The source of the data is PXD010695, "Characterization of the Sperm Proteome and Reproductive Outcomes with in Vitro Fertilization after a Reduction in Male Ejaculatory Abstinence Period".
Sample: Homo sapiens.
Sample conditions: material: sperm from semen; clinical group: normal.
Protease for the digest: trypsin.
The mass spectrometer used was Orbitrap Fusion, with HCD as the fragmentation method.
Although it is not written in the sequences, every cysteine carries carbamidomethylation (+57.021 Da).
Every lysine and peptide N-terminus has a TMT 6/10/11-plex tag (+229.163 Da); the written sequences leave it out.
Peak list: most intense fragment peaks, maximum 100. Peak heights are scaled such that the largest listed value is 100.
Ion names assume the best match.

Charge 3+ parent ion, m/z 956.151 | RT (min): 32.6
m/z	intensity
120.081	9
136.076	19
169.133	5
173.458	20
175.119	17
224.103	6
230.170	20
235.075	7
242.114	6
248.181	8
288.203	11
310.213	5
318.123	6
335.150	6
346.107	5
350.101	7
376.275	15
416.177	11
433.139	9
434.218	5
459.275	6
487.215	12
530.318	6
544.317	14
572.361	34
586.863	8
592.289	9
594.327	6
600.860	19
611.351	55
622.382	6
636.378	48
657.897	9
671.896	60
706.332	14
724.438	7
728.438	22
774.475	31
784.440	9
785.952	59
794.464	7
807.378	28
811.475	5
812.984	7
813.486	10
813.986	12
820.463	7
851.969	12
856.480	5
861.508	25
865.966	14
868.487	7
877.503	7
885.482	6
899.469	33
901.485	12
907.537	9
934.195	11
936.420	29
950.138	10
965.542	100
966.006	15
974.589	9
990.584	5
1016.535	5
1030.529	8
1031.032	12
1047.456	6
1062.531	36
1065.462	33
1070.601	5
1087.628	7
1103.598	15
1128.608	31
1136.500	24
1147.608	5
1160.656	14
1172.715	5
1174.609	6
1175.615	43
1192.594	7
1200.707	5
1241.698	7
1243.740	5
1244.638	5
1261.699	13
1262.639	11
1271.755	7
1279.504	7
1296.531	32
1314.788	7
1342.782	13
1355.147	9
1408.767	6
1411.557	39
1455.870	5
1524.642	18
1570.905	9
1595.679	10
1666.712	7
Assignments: 136.076 [immonium Y], 175.119 [y1+], 230.170 [cleaved tag], 318.123 [y2-NH3+], 335.150 [y2+], 434.218 [y3+], 544.317 [b7++], 592.289 [y5+], 600.860 [b8++], 636.378 [b9++], 671.896 [b10++], 706.332 [y6+], 728.438 [b11++], 785.952 [b12++], 807.378 [y7+], 811.475 [b5+], 865.966 [b13++], 901.485 [b14++], 907.537 [b6-NH3+], 936.420 [y8+], 950.138 [precursor-H2O+++], 966.006 [b15++], 1030.529 [b16++], 1031.032 [b16++ iso1], 1047.456 [y9-H2O+], 1065.462 [y9+], 1070.601 [b7-NH3+], 1087.628 [b7+], 1136.500 [y10+], 1172.715 [a8+], 1200.707 [b8+], 1271.755 [b9+], 1279.504 [y11-NH3+], 1296.531 [y11+], 1314.788 [a10+], 1342.782 [b10+], 1411.557 [y12+], 1455.870 [b11+], 1524.642 [y13+], 1570.905 [b12+], 1595.679 [y14+], 1666.712 [y15+]
Top candidate: AWRPALYLAALDCAEETNSAVCR, 90%
Calculated monoisotopic mass: 2865.4105 Da
Intensity explained: 47%
Source protein: Sulfhydryl oxidase 1 (QSOX1, O00391)
Residues: 89-111
Organism: Homo sapiens
Precursor neutral mass: 2865.431 Da
Stretches of unproven order: A1-A5, L6-Y7, S19-A20